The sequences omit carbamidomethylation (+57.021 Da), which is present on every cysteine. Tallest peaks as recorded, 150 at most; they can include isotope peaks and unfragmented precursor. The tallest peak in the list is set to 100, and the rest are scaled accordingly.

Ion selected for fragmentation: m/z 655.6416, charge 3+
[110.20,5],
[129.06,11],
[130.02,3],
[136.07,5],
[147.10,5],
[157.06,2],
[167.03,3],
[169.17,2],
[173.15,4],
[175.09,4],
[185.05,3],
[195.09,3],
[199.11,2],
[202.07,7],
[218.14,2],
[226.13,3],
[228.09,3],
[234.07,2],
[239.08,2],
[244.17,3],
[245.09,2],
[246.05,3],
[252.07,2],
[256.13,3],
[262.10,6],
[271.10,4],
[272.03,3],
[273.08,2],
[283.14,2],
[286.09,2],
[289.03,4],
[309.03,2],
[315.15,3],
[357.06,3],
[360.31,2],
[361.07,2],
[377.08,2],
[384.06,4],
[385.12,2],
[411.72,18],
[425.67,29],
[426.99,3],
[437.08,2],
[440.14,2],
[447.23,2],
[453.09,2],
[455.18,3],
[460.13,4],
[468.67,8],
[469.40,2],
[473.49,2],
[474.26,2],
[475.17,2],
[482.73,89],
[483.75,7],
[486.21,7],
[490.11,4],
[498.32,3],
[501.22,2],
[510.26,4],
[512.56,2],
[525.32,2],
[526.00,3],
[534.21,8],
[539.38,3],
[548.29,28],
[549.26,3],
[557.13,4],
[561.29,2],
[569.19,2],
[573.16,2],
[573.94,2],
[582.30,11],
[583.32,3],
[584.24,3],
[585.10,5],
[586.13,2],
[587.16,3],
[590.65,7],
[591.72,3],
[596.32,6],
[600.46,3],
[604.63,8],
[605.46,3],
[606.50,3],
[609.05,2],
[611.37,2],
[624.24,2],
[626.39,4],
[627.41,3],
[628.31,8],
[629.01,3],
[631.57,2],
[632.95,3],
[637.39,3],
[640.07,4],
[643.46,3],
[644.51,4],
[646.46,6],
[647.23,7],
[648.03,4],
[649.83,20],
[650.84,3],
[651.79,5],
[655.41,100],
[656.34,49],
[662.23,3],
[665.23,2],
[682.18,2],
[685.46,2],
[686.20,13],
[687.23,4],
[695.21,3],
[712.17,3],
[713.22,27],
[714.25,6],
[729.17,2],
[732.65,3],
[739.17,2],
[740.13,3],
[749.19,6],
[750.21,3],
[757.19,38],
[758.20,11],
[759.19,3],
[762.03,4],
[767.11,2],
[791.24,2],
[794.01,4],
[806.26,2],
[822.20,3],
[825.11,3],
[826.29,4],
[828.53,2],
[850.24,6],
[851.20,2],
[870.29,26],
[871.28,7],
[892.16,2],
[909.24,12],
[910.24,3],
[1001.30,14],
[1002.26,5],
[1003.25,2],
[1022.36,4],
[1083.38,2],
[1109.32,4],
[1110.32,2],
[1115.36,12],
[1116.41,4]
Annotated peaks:
- 129.06: b2++
- 175.09: y1
- 228.09: a2
- 256.13: b2
- 262.10: y2
- 425.67: b8++
- 482.73: b9++
- 486.21: b4
- 548.29: b10++
- 557.13: b5
- 585.10: y4
- 586.13: y4 isotope
- 604.63: b11++
- 628.31: a6
- 649.83: parent-H2O+++
- 686.20: y5
- 687.23: y5 isotope
- 713.22: b7
- 714.25: b7 isotope
- 757.19: y6
- 758.20: y6 isotope
- 850.24: b8
- 851.20: b8 isotope
- 870.29: y7
- 871.28: y7 isotope
- 1001.30: y8
- 1002.26: y8 isotope
- 1115.36: y9
- 1116.41: y9 isotope
Rank 1: VRDDAVGHNMIATCYSR
Confidence: almost certain, 99%
Alternative assignments: n/a
Modified residues: only the fixed ones
Monoisotopic mass: 1963.8993 Da
Precursor error: +1.9 ppm
Explained intensity: 42%
Bonds covered: 12 of 16
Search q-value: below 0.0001
Organism: Drosophila melanogaster
Precursor neutral mass: 1963.903 Da

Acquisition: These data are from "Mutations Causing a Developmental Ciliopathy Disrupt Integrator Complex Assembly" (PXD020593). Species listed for the study: Drosophila melanogaster and Homo sapiens. Sample conditions: strain: S2. The protein sample was treated with trypsin for digestion. The mass spectrometer was Orbitrap Fusion. MS2 resolution: low (0.5 m/z tolerance).